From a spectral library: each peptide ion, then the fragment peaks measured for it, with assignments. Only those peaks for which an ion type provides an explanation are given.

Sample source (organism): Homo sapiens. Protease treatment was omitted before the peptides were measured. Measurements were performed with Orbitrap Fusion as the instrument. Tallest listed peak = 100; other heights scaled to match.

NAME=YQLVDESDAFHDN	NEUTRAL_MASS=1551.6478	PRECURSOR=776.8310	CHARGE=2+
136.075 [63] = immonium Y
253.092 [5] = internal HD
275.103 [18] = b2-NH3
292.129 [100] = b2
385.145 [47] = y3
405.213 [25] = b3
603.250 [10] = y5
718.286 [9] = y6
805.312 [12] = y7
917.326 [13] = y8-NH3
934.347 [15] = y8
1049.376 [47] = y9
1148.449 [47] = y10
1261.528 [71] = y11
END
How sure: 99%